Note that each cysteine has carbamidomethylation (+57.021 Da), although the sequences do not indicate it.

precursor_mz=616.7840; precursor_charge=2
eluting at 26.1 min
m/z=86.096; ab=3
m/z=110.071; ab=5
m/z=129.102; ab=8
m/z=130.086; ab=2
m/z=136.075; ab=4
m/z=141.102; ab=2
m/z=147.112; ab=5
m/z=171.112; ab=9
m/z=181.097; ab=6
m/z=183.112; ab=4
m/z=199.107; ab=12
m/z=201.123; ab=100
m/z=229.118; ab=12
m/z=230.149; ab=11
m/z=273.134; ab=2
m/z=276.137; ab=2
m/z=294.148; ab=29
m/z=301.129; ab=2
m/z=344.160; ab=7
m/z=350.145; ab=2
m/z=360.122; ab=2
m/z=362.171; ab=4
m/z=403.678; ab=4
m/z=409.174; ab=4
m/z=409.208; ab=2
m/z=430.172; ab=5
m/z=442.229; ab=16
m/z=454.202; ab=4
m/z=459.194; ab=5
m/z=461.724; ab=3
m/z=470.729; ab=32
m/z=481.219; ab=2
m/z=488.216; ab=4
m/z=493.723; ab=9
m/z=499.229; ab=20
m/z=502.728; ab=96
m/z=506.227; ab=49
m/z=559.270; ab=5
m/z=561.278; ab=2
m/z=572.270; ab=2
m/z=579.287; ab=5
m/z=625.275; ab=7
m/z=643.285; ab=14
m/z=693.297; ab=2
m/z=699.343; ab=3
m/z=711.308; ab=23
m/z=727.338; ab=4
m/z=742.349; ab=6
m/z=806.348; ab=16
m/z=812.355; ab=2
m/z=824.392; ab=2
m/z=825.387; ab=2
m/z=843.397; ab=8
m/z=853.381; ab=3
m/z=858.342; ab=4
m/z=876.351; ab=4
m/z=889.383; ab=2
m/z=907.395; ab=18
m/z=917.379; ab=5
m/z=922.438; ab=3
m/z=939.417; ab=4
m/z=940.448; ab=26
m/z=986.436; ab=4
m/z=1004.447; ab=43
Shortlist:
  DLPTYHPDM[Oxidation]K [0.99]
PTMs: oxidation on M9 | Intensity explained: 93% | Backbone bonds with an ion: 9 of 9 | Precursor neutral mass: 1231.553 Da | Residues whose order the peaks leave open: none
Interpreted peaks:
m/z=86.096; ab=3; assignment=immonium L/I
m/z=110.071; ab=5; assignment=immonium H
m/z=129.102; ab=8; assignment=y_1-H2O
m/z=130.086; ab=2; assignment=y_1-NH3
m/z=136.075; ab=4; assignment=immonium Y
m/z=141.102; ab=2; assignment=unknown
m/z=147.112; ab=5; assignment=y_1
m/z=171.112; ab=9; assignment=internal PT-CO
m/z=181.097; ab=6; assignment=internal PT-H2O
m/z=183.112; ab=4; assignment=unknown
m/z=199.107; ab=12; assignment=internal PT
m/z=201.123; ab=100; assignment=a_2
m/z=229.118; ab=12; assignment=b_2
m/z=230.149; ab=11; assignment=y_2-CH4SO
m/z=273.134; ab=2; assignment=internal YH-CO
m/z=276.137; ab=2; assignment=y_2-H2O
m/z=294.148; ab=29; assignment=y_2
m/z=301.129; ab=2; assignment=internal YH
m/z=344.160; ab=7; assignment=internal PTY-H2O
m/z=350.145; ab=2; assignment=internal HPD
m/z=360.122; ab=2; assignment=internal PDM[Oxidation]
m/z=362.171; ab=4; assignment=internal PTY
m/z=403.678; ab=4; assignment=y_6(2+)
m/z=409.174; ab=4; assignment=y_3
m/z=409.208; ab=2; assignment=b_4-H2O
m/z=430.172; ab=5; assignment=unknown
m/z=442.229; ab=16; assignment=y_4-CH4SO
m/z=454.202; ab=4; assignment=y_7(2+)
m/z=459.194; ab=5; assignment=unknown
m/z=461.724; ab=3; assignment=unknown
m/z=470.729; ab=32; assignment=y_8-CH4SO(2+)
m/z=481.219; ab=2; assignment=unknown
m/z=488.216; ab=4; assignment=y_4-H2O
m/z=493.723; ab=9; assignment=y_8-H2O(2+)
m/z=499.229; ab=20; assignment=internal PTYH
m/z=502.728; ab=96; assignment=y_8(2+)
m/z=506.227; ab=49; assignment=y_4
m/z=559.270; ab=5; assignment=y_9(2+)
m/z=561.278; ab=2; assignment=unknown
m/z=572.270; ab=2; assignment=b_5-H2O
m/z=579.287; ab=5; assignment=y_5-CH4SO
m/z=625.275; ab=7; assignment=y_5-H2O
m/z=643.285; ab=14; assignment=y_5
m/z=693.297; ab=2; assignment=unknown
m/z=699.343; ab=3; assignment=a_6
m/z=711.308; ab=23; assignment=internal PTYHPD
m/z=727.338; ab=4; assignment=b_6
m/z=742.349; ab=6; assignment=y_6-CH4SO
m/z=806.348; ab=16; assignment=y_6
m/z=812.355; ab=2; assignment=unknown
m/z=824.392; ab=2; assignment=b_7
m/z=825.387; ab=2; assignment=unknown
m/z=843.397; ab=8; assignment=y_7-CH4SO
m/z=853.381; ab=3; assignment=unknown
m/z=858.342; ab=4; assignment=unknown
m/z=876.351; ab=4; assignment=unknown
m/z=889.383; ab=2; assignment=y_7-H2O
m/z=907.395; ab=18; assignment=y_7
m/z=917.379; ab=5; assignment=unknown
m/z=922.438; ab=3; assignment=unknown
m/z=939.417; ab=4; assignment=b_8
m/z=940.448; ab=26; assignment=y_8-CH4SO
m/z=986.436; ab=4; assignment=y_8-H2O
m/z=1004.447; ab=43; assignment=y_8

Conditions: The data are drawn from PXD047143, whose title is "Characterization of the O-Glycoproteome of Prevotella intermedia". Species sampled: Prevotella intermedia ATCC 25611 = DSM 20706. Recorded for this sample: strain: ATCC 25611. The peptides result from digestion with trypsin. The mass spectrometer used for acquisition was Orbitrap Fusion Lumos.